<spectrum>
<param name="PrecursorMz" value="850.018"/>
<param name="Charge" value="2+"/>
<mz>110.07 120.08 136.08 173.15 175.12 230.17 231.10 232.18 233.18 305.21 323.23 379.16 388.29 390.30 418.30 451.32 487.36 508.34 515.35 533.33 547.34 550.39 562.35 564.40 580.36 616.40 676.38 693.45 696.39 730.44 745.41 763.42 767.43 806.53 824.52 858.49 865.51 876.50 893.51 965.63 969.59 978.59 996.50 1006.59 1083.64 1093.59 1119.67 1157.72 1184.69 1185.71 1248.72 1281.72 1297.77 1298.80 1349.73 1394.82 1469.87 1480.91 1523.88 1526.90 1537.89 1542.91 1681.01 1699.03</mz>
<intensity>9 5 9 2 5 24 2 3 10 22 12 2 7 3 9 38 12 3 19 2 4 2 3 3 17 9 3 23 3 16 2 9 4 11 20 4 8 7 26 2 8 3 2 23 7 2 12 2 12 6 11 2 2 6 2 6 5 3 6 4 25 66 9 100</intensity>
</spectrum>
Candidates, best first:
- (+304.21)-PITNYILEK(+304.21) | 50%
- (+304.21)-PITNYIIEK(+304.21) | 50%
These differ only by I and L, which have the same mass.
Peak labels (first sequence): y1 at 451.32 | y2 at 580.36 | y3 at 693.45 | y4 at 806.53 | y5 at 969.59 | y6 at 1083.64 | y7 at 1184.69 | y8 at 1297.77 | b2 at 515.35 | b3 at 616.40 | b4 at 730.44 | b5 at 893.51 | b6 at 1006.59 | b7 at 1119.67 | b8 at 1248.72 | y2-18 at 562.35 | a2 at 487.36 | a5 at 865.51 | a6 at 978.59 | p at 1699.03 | internal TNY at 379.16 | Y immonium at 136.08 | intact tag at 305.21

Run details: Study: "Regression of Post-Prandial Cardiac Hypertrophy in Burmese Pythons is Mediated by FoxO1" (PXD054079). organism=Python bivittatus. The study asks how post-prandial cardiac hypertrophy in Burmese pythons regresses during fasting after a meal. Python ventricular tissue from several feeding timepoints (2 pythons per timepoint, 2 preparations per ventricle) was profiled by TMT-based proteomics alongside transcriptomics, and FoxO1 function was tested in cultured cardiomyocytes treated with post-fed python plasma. Conditions of this sample: material: heart ventricle tissue; mixed: pooled feeding timepoints (TMT multiplex). Cleavage enzyme: trypsin. Spectra were acquired on Q Exactive HF-X. Fragment m/z values are singly charged equivalents where a charge could be assigned, and as recorded otherwise.